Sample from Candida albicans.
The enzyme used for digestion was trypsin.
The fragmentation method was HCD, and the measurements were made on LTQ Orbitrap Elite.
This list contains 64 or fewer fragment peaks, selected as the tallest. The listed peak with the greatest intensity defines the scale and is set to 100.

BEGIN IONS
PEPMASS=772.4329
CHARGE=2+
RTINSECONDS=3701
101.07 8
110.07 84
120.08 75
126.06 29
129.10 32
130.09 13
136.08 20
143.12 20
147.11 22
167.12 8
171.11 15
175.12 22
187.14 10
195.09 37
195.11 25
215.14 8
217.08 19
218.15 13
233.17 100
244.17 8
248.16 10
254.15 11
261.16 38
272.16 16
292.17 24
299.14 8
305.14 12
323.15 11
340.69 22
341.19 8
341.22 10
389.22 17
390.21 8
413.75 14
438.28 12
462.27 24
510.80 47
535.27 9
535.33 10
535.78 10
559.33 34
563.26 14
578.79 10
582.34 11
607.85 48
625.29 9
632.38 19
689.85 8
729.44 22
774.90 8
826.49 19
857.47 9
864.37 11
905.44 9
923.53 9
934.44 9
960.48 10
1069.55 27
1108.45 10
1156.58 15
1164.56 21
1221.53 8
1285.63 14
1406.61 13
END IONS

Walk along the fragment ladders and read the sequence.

The precursor appears at m/z 772.4329 with charge 2+; its neutral mass is 1542.851 Da.

y fragments, read from the C-terminus, starting with one water and one proton (19.018):
y1 147.11: +128.09 = K
y2 244.17: +97.06 = P
y3 341.22: +97.05 = P
y4 438.28: +97.06 = P
y5 535.33: +97.05 = P
y6 632.38: +97.05 = P
y7 729.44: +97.06 = P
y8 826.49: +97.05 = P
y9 923.53: +97.04 = P
From the last y ion up to MH+: 620.33 = a gap that this step does not resolve

What the steps support is <620.33>PPPPPPPPK; they leave the rest open.

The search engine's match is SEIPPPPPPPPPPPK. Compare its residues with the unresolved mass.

620.33 Da is SEIPPP, whose residues add up to 620.317.
Peptide mass: 1542.845 Da (calculated).

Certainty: almost certain
Annotation: y1 = 147.11 | y2 = 244.17 | y3 = 341.22 | y4 = 438.28 | y5 = 535.33 | y6 = 632.38 | y7 = 729.44 | y8 = 826.49 | y8^2 = 413.75 | y9 = 923.53 | y9^2 = 462.27 | y10^2 = 510.80 | y11^2 = 559.33 | y12^2 = 607.85 | b2 = 217.08 | y1-H2O = 129.10 | y1-NH3 = 130.09 | internal PPP = 292.17 | internal PPPP = 389.22